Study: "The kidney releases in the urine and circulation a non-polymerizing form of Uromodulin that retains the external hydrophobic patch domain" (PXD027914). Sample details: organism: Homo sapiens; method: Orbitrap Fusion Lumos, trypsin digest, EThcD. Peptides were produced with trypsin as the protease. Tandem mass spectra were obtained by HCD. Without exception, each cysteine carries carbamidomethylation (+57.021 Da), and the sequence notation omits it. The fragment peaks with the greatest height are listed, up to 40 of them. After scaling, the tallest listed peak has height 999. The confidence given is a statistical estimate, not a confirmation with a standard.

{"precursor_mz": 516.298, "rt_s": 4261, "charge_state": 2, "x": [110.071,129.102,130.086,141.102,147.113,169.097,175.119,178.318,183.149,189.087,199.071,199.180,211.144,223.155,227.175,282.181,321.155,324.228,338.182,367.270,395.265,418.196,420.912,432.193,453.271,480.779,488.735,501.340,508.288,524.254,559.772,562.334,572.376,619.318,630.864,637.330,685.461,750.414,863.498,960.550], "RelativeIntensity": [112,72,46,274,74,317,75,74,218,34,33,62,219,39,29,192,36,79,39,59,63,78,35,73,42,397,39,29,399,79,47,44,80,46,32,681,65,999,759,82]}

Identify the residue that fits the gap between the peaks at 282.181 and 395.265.
A gap of 113.084 fits leucine or isoleucine (L/I), residue mass 113.084.

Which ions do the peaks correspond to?
175.119 y1 +R, 338.182 y2 +Y, 508.288 y4 +GI, 637.330 y5 +E, 750.414 y6 +L, 863.498 y7 +L, 960.550 y8 +P, 480.779 y8^2, 169.097 b2 +AP, 282.181 b3 +L, 395.265 b4 +L, 321.155 y2-NH3, 619.318 y5-H2O, 141.102 a2, 367.270 a4, 183.149 internal PL-CO, 199.180 internal LL-CO, 211.144 internal PL, 227.175 internal LL, 324.228 internal PLL, 453.271 internal PLLE

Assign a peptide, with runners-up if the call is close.
APLLEGIYR, very strong